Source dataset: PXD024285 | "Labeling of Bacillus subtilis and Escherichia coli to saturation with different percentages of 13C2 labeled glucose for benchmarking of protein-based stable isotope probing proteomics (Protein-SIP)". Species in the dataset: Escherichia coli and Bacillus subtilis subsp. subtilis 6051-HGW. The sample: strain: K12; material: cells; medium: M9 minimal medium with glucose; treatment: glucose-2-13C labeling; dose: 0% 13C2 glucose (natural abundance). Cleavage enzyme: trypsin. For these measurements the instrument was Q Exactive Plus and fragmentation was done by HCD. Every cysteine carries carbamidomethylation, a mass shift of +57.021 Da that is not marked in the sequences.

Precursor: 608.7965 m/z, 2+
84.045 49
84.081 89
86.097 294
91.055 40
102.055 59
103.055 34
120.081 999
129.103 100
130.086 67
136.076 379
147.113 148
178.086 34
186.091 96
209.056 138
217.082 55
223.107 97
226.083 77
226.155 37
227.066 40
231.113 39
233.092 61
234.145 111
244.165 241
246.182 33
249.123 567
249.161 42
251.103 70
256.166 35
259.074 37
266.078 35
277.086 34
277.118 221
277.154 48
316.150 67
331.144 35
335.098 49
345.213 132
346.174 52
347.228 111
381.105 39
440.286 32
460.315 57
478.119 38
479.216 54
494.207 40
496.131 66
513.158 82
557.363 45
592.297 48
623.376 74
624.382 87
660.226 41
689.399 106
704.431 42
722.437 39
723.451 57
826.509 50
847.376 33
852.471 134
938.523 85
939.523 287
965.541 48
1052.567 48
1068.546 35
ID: [-17.0265]-QNGDDFVLTPK
Confidence: firm
Competing matches: nothing close
Mods: cyclisation to pyroglutamate on the N-terminus | Calculated mass: 1215.5772 Da | Bonds covered: 6 of 10 | Species: Escherichia coli
Ion assignments: 84.045 a1; 84.081 imm(K-NH3); 86.097 imm(L/I); 120.081 imm(F); 129.103 y1-H2O; 130.086 y1-NH3; 147.113 y1; 209.056 b2-NH3; 226.083 b2; 226.155 y2-H2O; 244.165 y2; 266.078 b3-NH3; 345.213 y3; 381.105 b4-NH3; 440.286 y4-H2O; 496.131 b5-NH3; 513.158 b5; 557.363 y5; 660.226 b6; 704.431 y6
Probable co-eluting peptide: FESEVYILSK [z=2] - 234.145 y2; 277.118 b2; 347.228 y3; 460.315 y4; 623.376 y5; 938.523 y8